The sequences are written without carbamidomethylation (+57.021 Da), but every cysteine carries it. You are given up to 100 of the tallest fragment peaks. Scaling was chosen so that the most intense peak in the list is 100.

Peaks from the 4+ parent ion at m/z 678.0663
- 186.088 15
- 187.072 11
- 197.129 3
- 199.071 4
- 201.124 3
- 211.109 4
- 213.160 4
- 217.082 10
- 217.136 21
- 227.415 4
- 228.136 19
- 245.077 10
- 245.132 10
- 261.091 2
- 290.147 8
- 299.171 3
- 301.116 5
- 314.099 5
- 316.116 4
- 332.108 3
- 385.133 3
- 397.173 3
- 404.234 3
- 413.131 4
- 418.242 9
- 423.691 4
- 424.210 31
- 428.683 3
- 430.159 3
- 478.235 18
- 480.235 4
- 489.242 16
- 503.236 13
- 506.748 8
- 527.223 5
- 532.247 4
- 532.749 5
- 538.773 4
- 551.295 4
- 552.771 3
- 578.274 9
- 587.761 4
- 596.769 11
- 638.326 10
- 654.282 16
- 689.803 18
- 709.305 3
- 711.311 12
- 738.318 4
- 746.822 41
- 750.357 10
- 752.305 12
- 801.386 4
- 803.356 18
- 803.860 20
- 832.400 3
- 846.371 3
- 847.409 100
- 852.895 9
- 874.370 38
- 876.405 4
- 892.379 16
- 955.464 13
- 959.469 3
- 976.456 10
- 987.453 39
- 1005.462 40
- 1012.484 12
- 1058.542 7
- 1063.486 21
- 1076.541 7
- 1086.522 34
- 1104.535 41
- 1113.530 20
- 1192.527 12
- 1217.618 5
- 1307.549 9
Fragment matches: 290.15 is y2, 418.24 is y3, 578.27 is y4, 750.36 is y6, 847.41 is y7, 424.21 is y7²⁺, 976.46 is y8, 1063.49 is y9, 532.25 is y9²⁺, 1192.53 is y10, 596.77 is y10²⁺, 1307.55 is y11, 654.28 is y11²⁺, 689.80 is y12²⁺, 746.82 is y13²⁺, 803.36 is y14²⁺, 852.90 is y15²⁺, 217.08 is b2, 332.11 is b3, 892.38 is b8, 1005.46 is b9, 503.24 is b9²⁺, 1104.54 is b10, 552.77 is b10²⁺, 1217.62 is b11, 587.76 is y10-H2O²⁺, 738.32 is y13-NH3²⁺, 199.07 is b2-H2O, 314.10 is b3-H2O, 527.22 is b5-H2O, 711.31 is b7-H2O, 874.37 is b8-H2O, 987.45 is b9-H2O, 1086.52 is b10-H2O, 1076.54 is a10, 186.09 is int. NA, 187.07 is int. AD, 213.16 is int. LV, 228.14 is int. IN, 245.08 is int. DE, 299.17 is int. INA, 301.12 is int. NAD, 316.12 is int. ADE, 430.16 is int. NADE, 532.75 is y9²⁺ M+1, 803.86 is y14²⁺ M+1
Putative IDs:
#1 ESDGRPSYLVINADESEPATCKDR, almost certain
Mods: only the fixed ones
Formula: C111H177N33O44S
Matched intensity: 77%
Cleavages seen: 16 of 23
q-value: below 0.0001
Neutral mass: 2708.236 Da
Residues whose order the peaks leave open: E1-S2, G4-Y8, A19-T20, D23-R24

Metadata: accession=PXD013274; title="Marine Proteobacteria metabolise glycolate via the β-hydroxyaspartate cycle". The origin of the sample is Paracoccus denitrificans PD1222. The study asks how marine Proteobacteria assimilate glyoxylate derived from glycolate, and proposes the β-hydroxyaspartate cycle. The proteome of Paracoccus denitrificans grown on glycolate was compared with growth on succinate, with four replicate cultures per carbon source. Sample details: strain: PD1222; material: cells; time: mid-exponential phase; extract: SDS lysate, tryptic peptides (SP3). Digestion of the proteins employed trypsin. Spectrometer: Q Exactive.